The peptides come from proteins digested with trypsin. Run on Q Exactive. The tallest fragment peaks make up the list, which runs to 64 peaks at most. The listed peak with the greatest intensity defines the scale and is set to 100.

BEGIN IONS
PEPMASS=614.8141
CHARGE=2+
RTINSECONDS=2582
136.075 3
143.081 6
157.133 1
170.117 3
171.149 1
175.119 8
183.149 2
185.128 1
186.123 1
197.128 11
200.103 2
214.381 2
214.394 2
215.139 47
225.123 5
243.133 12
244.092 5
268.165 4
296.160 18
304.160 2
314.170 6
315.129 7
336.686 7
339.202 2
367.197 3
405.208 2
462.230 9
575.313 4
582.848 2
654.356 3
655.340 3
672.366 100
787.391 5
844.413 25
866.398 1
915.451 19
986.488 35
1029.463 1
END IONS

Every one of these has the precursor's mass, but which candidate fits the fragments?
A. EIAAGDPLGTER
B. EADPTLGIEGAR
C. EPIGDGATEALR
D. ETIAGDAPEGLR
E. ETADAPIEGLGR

A, which is EIAAGDPLGTER. Matched b and y ions: 13 for A, 1 for B, 1 for C, 1 for D and 1 for E.

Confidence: firm
Identified fragments:
internal AA 143.081
internal IA-CO 157.133
y1 175.119
internal IA 185.128
internal AAG 200.103
a2 215.139
b2-H2O 225.123
b2 243.133
internal AGD 244.092
internal PLG 268.165
b3-H2O 296.160
y2 304.160
b3 314.170
internal AAGD 315.129
y6++ 336.686
b4-H2O 367.197
y3 405.208
y4 462.230
y5 575.313
y6-H2O 654.356
y6-NH3 655.340
y6 672.366
y7 787.391
y8 844.413
y9 915.451
y10 986.488